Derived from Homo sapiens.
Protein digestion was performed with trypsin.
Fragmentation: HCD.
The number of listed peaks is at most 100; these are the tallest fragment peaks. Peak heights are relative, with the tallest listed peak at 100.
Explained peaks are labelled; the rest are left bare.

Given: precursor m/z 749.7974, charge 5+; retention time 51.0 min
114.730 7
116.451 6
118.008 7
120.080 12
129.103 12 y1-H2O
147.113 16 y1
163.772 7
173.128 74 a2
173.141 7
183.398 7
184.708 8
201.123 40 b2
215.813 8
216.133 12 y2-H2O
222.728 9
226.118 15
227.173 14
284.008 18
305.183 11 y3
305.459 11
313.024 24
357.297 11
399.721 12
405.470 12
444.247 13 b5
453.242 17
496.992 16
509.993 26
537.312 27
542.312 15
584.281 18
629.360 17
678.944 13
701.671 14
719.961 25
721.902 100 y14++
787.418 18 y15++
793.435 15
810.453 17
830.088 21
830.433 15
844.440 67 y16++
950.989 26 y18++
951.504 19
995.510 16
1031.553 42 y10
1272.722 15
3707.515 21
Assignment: TVGSVVSSVALTGVLSGNGGTNVNMPVSKPTSWAAIASK with an M+1 precursor (prob. 55%); alternatively something unlisted (prob. 45%)
Observed mass: 3743.951 Da (M+1 peak)